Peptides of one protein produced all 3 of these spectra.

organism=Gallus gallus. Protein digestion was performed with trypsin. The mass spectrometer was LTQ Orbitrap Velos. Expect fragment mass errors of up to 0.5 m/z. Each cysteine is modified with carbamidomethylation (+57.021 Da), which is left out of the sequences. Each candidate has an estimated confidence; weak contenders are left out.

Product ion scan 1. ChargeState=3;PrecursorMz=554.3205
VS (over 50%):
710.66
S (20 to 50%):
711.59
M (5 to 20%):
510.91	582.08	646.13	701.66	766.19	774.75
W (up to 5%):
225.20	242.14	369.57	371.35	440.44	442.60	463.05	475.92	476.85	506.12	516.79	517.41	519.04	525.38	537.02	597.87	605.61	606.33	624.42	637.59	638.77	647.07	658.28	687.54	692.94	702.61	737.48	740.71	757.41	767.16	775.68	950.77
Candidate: LQEQLVAAALALHQR
Estimated probability: 0.99
Alternatives: none found
Matched peaks:
242.14 → b2
369.57 → y6 2+
371.35 → b3
475.92 → y9 2+
525.38 → y10 2+
582.08 → y11 2+
624.42 → y5
646.13 → y12 2+
710.66 → y13 2+
737.48 → y6
774.75 → y14 2+
950.77 → y9

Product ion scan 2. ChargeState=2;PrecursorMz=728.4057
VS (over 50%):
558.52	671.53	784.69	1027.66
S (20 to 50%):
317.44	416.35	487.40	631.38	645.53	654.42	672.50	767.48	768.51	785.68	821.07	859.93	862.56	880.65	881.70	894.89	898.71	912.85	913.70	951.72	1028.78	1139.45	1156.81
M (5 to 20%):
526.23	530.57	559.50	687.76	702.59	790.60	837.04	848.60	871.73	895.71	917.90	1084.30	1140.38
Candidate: EGLEDQLLAAVVAK
Estimated probability: 0.99
Alternatives: none found
Matched peaks:
317.44 → y3
416.35 → y4
487.40 → y5
526.23 → b5-H2O
558.52 → y6
559.50 → y6 isotope
654.42 → b6-H2O
671.53 → y7
767.48 → b7-H2O
784.69 → y8
785.68 → y8 isotope
880.65 → b8-H2O
881.70 → b8-H2O isotope
898.71 → b8
912.85 → y9
913.70 → y9 isotope
951.72 → b9-H2O
1027.66 → y10
1028.78 → y10 isotope
1156.81 → y11

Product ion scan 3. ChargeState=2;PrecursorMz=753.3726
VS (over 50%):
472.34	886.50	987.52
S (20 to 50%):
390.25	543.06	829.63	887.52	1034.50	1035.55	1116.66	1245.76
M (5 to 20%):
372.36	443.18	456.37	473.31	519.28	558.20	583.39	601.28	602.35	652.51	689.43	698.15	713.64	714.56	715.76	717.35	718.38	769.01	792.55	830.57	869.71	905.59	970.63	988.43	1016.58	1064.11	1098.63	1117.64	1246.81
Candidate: FLEETGDIEPEVK
Estimated probability: 0.99
Alternatives: none found
Matched peaks:
390.25 → b3
472.34 → y4
473.31 → y4 isotope
519.28 → b4
583.39 → y5-H2O
601.28 → y5
714.56 → y6
829.63 → y7
830.57 → y7 isotope
886.50 → y8
887.52 → y8 isotope
905.59 → b8
987.52 → y9
988.43 → y9 isotope
1016.58 → b9-H2O
1034.50 → b9
1035.55 → b9 isotope
1098.63 → y10-H2O
1116.66 → y10
1117.64 → y10 isotope
1245.76 → y11
1246.81 → y11 isotope

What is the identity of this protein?
Dynein axonemal heavy chain 17 (DNAH17, A0A8V1ALF6).